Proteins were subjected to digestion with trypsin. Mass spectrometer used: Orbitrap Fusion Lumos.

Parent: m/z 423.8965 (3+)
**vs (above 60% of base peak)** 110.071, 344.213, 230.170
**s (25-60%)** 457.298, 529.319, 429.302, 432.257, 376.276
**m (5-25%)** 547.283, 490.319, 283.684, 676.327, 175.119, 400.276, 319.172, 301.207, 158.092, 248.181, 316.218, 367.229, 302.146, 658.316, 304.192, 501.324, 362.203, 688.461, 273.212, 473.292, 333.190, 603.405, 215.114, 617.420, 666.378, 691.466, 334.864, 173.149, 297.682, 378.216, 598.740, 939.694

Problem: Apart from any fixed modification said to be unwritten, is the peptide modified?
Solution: Yes, modified as follows: a TMT 6/10/11-plex tag on the N-terminus.

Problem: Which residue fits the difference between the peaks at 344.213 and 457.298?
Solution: The residue mass of leucine or isoleucine (L/I) is 113.084, which matches the gap of 113.085.

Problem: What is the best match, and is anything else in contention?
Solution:
* [+229.1629]-NLHEDLSGR	99%

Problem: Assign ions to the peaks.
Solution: 110.071 imm H; 344.213 b1; 230.170 whole tag; 457.298 b2; 429.302 a2; 432.257 y4; 547.283 y5; 676.327 y6; 175.119 y1; 319.172 y3; 158.092 y1-NH3; 316.218 a1; 302.146 y3-NH3; 658.316 y6-H2O; 362.203 b4²⁺; 215.114 y2-NH3; 297.682 b3²⁺

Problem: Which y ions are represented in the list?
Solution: y1, y3, y4, y5 and y6.

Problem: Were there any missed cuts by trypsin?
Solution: Zero.

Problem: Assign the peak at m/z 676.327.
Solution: Assignment for m/z 676.327: y6, i.e. the last 6 residues (EDLSGR), charge 1+.

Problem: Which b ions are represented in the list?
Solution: b1, b2, b3 and b4.